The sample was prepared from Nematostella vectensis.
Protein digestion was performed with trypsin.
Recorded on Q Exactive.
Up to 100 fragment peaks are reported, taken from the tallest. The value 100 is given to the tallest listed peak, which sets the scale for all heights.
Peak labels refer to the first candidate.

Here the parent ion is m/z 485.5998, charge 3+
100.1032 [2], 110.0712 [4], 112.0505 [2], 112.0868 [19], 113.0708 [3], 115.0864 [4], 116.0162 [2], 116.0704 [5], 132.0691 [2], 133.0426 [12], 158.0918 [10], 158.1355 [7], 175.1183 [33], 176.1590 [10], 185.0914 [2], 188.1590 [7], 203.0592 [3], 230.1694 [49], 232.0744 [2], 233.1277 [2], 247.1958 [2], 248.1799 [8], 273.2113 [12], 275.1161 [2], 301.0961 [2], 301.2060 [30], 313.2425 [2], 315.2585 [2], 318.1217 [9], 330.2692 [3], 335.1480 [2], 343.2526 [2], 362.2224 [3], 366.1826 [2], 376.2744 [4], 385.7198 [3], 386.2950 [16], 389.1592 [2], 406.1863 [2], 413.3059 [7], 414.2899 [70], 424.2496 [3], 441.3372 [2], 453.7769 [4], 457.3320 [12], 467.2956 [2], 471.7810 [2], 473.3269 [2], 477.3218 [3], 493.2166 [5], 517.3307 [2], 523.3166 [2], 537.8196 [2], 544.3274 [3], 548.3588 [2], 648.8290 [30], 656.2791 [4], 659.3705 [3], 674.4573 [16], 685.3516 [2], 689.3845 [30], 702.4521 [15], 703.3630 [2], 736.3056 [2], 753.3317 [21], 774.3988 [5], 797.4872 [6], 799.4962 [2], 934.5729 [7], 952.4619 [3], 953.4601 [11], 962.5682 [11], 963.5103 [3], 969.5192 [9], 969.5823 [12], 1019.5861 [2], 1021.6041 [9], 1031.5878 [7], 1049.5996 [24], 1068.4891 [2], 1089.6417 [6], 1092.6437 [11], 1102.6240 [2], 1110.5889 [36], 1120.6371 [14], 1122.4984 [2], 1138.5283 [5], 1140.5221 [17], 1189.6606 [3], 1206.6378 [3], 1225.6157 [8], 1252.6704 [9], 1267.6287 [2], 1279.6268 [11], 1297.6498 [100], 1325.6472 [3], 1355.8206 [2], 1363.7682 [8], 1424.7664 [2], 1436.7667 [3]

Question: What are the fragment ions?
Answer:
m/z 175.1183: y1 +R
m/z 335.1480: y2 +C[+57.0215]
m/z 406.1863: y3 +A
m/z 493.2166: y4 +S
m/z 656.2791: y5 +Y
m/z 753.3317: y6 +P
m/z 1110.5889: y7 +K[+229.1629]
m/z 702.4521: b2 +[+229.1629]-DK[+229.1629]
m/z 962.5682: b4 +PY
m/z 1049.5996: b5 +S
m/z 1120.6371: b6 +A
m/z 158.0918: y1-NH3
m/z 318.1217: y2-NH3
m/z 389.1592: y3-NH3
m/z 736.3056: y6-NH3
m/z 1031.5878: b5-H2O
m/z 1102.6240: b6-H2O
m/z 674.4573: a2
m/z 934.5729: a4
m/z 1021.6041: a5
m/z 1092.6437: a6
m/z 112.0868: immonium R-NH3
m/z 133.0426: immonium C(cam)
m/z 230.1694: whole tag

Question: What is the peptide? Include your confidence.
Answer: [+229.1629]-DK[+229.1629]PYSAC[+57.0215]R
Match confidence: 99%
Alternative assignments: nothing close

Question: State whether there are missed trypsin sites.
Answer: The peptide contains none.

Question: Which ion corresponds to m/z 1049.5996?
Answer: Assignment for m/z 1049.5996: b5, i.e. the first 5 residues (DKPYS), charge 1+.

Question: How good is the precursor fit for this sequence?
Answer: m/z (calc) = 485.5991; error = +1.5 ppm.

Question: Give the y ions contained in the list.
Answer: y1, y2, y3, y4, y5, y6 and y7.